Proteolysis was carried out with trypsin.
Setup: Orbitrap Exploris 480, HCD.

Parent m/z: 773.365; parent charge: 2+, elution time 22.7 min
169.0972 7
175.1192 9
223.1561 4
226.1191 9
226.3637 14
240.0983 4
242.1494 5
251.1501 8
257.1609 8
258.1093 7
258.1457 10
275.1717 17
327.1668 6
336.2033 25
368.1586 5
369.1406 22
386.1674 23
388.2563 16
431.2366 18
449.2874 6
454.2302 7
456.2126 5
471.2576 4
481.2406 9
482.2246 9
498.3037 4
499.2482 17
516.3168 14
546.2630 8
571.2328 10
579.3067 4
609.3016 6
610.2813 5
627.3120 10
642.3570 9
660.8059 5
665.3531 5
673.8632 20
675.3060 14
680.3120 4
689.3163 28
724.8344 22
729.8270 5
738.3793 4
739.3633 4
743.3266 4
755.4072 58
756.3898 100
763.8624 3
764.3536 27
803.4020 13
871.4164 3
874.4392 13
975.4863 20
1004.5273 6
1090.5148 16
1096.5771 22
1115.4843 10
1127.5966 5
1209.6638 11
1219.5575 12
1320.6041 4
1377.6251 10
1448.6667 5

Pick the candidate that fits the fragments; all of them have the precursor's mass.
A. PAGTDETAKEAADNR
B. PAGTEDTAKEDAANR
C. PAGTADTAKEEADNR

PAGTEDTAKEDAANR, choice B. Looking at matched b and y ions, we get 20 for A, 24 for B and 12 for C.

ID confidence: secure
Interpreted peaks: 169.0972 (b2), 175.1192 (y1), 226.1191 (b3), 258.1093 (internal-DAA), 327.1668 (b4), 431.2366 (y4), 456.2126 (b5), 546.2630 (y5), 571.2328 (b6), 610.2813 (y11++), 660.8059 (y12++), 675.3060 (y6), 680.3120 (y13-H2O++), 689.3163 (y13++), 724.8344 (y14++), 743.3266 (b8), 764.3536 (p-H2O++), 803.4020 (y7), 871.4164 (b9), 874.4392 (y8), 975.4863 (y9), 1090.5148 (y10), 1115.4843 (b11), 1219.5575 (y11), 1320.6041 (y12), 1377.6251 (y13), 1448.6667 (y14)